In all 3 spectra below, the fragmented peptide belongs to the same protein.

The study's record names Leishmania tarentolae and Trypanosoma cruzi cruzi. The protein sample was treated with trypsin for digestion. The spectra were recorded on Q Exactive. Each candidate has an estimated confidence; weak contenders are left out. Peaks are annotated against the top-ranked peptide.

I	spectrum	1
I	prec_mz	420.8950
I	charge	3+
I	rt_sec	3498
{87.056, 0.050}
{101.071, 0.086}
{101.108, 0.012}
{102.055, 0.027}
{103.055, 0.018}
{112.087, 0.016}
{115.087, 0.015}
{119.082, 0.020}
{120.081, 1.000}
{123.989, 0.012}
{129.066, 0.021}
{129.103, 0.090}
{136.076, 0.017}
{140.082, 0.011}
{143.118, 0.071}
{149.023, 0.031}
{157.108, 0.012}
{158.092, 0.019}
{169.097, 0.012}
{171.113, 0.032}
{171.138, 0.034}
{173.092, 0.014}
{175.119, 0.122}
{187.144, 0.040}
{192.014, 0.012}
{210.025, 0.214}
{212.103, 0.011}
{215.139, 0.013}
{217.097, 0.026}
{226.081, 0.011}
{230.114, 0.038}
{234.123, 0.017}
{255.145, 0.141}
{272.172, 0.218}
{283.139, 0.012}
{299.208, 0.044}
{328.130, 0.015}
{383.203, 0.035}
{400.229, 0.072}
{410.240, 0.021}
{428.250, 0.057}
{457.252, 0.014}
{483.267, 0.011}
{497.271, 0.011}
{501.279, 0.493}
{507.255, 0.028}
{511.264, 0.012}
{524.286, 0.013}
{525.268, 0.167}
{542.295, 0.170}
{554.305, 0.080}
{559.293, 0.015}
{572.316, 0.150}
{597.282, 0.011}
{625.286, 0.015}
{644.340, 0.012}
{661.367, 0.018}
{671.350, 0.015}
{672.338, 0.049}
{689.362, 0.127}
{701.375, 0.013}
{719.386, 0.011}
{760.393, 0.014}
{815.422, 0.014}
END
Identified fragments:
- 175.119: y1 +R
- 272.172: y2 +P
- 400.229: y3 +Q
- 501.279: y4 +T
- 572.316: y5 +A
- 719.386: y6 +F
- 299.208: b3 +KGL
- 428.250: b4 +E
- 542.295: b5 +N
- 689.362: b6 +F
- 760.393: b7 +A
- 157.108: y1-H2O
- 158.092: y1-NH3
- 255.145: y2-NH3
- 383.203: y3-NH3
- 483.267: y4-H2O
- 554.305: y5-H2O
- 701.375: y6-H2O
- 815.422: y7-H2O
- 169.097: b2-NH3
- 410.240: b4-H2O
- 524.286: b5-H2O
- 525.268: b5-NH3
- 671.350: b6-H2O
- 672.338: b6-NH3
- 101.108: a1
- 661.367: a6
- 143.118: internal GL-CO
- 171.113: internal GL
- 173.092: internal AT
- 212.103: internal TQ-H2O
- 230.114: internal TQ
- 87.056: imm N
- 101.071: imm Q
- 102.055: imm E
- 112.087: imm R-NH3
- 120.081: imm F
Ranked matches: {"KGLENFATQPR": 0.99}

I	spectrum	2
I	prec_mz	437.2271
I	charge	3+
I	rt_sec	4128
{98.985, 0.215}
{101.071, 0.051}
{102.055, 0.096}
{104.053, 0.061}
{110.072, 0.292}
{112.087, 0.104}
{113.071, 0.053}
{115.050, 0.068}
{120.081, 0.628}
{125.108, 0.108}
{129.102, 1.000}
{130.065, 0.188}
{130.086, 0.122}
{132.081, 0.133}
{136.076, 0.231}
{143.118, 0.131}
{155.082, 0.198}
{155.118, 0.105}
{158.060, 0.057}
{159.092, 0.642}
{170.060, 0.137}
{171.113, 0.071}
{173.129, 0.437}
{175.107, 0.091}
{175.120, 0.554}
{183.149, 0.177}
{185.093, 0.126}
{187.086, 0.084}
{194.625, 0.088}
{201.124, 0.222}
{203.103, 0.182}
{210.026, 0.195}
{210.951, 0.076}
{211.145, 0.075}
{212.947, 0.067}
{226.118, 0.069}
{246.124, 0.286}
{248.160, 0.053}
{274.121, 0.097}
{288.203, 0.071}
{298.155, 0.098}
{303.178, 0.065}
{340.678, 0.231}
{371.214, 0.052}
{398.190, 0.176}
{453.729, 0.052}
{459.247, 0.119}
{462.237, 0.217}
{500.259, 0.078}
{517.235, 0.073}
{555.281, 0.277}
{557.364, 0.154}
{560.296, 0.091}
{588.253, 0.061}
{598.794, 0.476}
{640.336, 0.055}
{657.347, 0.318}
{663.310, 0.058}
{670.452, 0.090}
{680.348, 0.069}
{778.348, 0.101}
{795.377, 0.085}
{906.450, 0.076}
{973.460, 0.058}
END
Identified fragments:
- 175.120: y1 +R
- 194.625: y3++ +GR
- 680.348: y5 +YE
- 340.678: y5++
- 795.377: y6 +D
- 398.190: y6++
- 462.237: y7++ +K
- 555.281: y8++ +W
- 598.794: y9++ +S
- 201.124: b2 +LS
- 371.214: y3-NH3
- 500.259: y4-NH3
- 778.348: y6-NH3
- 906.450: y7-NH3
- 453.729: y7-NH3++
- 173.129: a2
- 102.055: imm E
- 112.087: imm R-NH3
- 136.076: imm Y
- 159.092: imm W
Ranked matches: {"LSWKDYEGRR": 0.99}

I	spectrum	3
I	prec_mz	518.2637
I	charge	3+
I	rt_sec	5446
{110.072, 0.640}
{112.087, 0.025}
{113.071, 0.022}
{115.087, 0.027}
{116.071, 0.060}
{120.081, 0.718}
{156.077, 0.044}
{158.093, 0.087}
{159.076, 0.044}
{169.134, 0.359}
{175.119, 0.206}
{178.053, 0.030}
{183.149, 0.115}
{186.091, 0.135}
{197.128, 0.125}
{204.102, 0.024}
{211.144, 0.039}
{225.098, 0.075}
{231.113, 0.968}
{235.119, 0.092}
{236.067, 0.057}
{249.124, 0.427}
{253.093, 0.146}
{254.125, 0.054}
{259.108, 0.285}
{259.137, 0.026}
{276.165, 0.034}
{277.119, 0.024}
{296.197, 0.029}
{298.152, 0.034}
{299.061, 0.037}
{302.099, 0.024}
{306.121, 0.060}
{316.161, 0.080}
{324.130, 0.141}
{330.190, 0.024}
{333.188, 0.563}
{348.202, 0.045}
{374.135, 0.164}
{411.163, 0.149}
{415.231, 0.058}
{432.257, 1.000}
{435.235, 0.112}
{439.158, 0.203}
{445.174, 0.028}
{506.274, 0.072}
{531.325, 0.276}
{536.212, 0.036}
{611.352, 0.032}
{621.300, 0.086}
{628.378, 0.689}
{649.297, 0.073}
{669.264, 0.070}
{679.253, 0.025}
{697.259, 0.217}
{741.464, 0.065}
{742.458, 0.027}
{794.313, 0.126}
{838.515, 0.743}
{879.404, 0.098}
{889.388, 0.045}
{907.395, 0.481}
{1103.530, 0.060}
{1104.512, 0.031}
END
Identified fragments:
- 175.119: y1 +R
- 276.165: y2 +T
- 333.188: y3 +G
- 432.257: y4 +V
- 531.325: y5 +V
- 628.378: y6 +P
- 741.464: y7 +L
- 838.515: y8 +P
- 277.119: b2 +EF
- 158.093: y1-NH3
- 259.137: y2-NH3
- 316.161: y3-NH3
- 415.231: y4-NH3
- 611.352: y6-NH3
- 259.108: b2-H2O
- 374.135: b3-H2O
- 445.174: b4-H2O
- 697.259: b6-H2O
- 794.313: b7-H2O
- 907.395: b8-H2O
- 249.124: a2
- 159.076: internal GT
- 169.134: internal PV-CO
- 183.149: internal PL-CO
- 197.128: internal PV
- 211.144: internal PL
- 225.098: internal DH-CO
- 235.119: internal HP
- 253.093: internal DH
- 296.197: internal PVV
- 302.099: internal DAD
- 324.130: internal ADH
- 348.202: internal HPL
- 439.158: internal DADH
- 110.072: imm H
- 112.087: imm R-NH3
- 120.081: imm F
Ranked matches: {"EFDADHPLPVVGTR": 0.99}

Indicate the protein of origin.
Large ribosomal subunit protein uL15/eL18 domain-containing protein (LtaPh_1600200, A0A640KE63, Leishmania tarentolae).

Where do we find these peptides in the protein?
LSWKDYEGRR (96-105), EFDADHPLPVVGTR (106-119), KGLENFATQPR (333-343).

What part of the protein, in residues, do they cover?
Coverage: 35 of 424 residues, 8%.